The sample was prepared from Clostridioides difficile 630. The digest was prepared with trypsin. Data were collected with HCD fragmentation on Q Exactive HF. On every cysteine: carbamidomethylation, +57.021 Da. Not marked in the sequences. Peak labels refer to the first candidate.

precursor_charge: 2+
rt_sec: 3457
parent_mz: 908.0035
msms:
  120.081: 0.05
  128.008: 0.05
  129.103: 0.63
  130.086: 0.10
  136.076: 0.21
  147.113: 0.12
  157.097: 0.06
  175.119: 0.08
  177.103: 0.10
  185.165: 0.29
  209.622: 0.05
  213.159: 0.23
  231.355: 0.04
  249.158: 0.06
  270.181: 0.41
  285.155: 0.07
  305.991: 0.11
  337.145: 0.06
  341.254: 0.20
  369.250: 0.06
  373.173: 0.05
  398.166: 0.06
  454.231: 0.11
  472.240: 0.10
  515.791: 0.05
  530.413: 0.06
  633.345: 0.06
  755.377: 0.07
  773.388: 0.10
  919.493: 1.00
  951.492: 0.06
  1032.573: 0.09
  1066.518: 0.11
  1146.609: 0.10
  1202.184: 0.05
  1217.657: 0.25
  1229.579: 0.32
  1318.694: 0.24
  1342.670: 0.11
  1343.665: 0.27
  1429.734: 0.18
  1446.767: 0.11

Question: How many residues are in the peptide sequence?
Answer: Residues: 17.

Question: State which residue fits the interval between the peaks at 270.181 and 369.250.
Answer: Gap: 99.069 | Match: valine (V) | Residue mass: 99.068

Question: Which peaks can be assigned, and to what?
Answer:
147.113: y1
919.493: y8
1032.573: y9
1146.609: y10
1217.657: y11
1318.694: y12
1446.767: y13
213.159: b2
270.181: b3
369.250: b4
129.103: y1-H2O
130.086: y1-NH3
1429.734: y13-NH3
185.165: a2
341.254: a4
157.097: int. VG
285.155: int. GVQ

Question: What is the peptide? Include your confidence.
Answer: {"IVGVQTANIPSMKESIK": "99%"}

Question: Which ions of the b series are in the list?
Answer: b2, b3 and b4.

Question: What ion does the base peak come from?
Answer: m/z 919.493 is assigned as y8, that is, the last 8 residues (PSMKESIK), charge 1+.

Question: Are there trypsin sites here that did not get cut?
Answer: 1 altogether: after K13.